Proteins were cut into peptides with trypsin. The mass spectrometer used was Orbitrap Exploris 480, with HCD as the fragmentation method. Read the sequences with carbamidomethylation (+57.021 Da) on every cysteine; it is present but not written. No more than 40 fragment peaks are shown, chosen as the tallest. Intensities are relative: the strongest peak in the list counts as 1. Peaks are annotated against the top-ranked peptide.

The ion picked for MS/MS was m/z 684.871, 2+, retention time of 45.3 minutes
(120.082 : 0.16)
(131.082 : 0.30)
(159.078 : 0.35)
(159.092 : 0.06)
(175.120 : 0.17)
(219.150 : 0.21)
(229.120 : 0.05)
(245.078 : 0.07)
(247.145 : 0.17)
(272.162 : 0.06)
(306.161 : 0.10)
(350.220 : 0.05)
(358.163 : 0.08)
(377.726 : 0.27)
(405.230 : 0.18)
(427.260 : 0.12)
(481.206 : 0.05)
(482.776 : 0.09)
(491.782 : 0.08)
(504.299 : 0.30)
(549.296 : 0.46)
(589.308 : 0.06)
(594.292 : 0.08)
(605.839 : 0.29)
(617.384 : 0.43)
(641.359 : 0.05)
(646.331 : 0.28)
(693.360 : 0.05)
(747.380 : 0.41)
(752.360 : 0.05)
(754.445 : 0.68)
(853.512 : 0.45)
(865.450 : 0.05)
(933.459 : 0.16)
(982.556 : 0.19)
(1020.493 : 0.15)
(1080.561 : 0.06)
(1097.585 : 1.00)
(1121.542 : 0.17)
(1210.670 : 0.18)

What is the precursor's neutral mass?
1367.727 Da, found by subtracting 1.00728 from the m/z and multiplying the difference by 2.

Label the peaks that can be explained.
{"1097.585": "y9", "754.445": "y6", "549.296": "y9^2+", "853.512": "y7", "617.384": "y5", "159.078": "b2", "504.299": "y4", "131.082": "a2", "605.839": "y10^2+", "377.726": "y6^2+", "982.556": "y8", "405.230": "y3", "1210.670": "y10", "175.120": "y1", "427.260": "y7^2+", "306.161": "y2", "482.776": "y8-H2O^2+", "491.782": "y8^2+", "358.163": "int LN[Deamidated]E", "245.078": "int N[Deamidated]E", "1080.561": "y9-NH3", "272.162": "b3", "589.308": "b11-NH3^2+", "229.120": "int LN[Deamidated]", "641.359": "y11^2+", "350.220": "int VHL", "481.206": "int N[Deamidated]EVH", "865.450": "b8", "752.360": "b7"}

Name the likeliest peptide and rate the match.
SALN[Deamidated]EVHLVVMR, probability 99%